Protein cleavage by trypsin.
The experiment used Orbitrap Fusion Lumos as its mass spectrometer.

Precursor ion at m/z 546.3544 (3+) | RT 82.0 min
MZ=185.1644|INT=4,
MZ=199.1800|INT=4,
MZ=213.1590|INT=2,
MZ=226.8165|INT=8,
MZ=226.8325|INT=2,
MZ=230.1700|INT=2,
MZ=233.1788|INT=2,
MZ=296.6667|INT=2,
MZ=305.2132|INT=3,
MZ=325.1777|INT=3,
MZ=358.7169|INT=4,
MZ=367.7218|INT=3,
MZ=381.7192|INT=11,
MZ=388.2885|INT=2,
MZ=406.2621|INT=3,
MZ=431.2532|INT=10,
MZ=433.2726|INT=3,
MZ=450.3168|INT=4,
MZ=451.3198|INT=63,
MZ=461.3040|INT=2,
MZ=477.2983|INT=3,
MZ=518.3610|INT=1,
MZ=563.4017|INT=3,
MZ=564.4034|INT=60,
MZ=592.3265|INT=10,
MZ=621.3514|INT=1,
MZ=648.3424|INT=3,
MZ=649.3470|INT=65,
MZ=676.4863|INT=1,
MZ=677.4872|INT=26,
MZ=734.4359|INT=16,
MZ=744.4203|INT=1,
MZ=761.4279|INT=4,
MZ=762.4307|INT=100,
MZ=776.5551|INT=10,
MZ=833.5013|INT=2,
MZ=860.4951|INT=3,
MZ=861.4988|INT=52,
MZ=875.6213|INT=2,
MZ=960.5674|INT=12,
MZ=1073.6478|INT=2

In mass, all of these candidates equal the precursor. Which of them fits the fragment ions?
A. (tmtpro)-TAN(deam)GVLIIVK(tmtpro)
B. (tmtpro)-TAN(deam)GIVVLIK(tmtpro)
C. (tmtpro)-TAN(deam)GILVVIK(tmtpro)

It's B: (tmtpro)-TAN(deam)GIVVLIK(tmtpro). b and y ion matches: 7 for A, 13 for B and 9 for C.

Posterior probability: 0.99
Fragment annotation:
185.1644: internal IV-CO
213.1590: internal IV
305.2132: intact tag
406.2621: b1
451.3198: y1
477.2983: b2
564.4034: y2
592.3265: b3
621.3514: a4
649.3470: b4
677.4872: y3
734.4359: a5
744.4203: b5-H2O
762.4307: b5
776.5551: y4
833.5013: a6
861.4988: b6
875.6213: y5
960.5674: b7
1073.6478: b8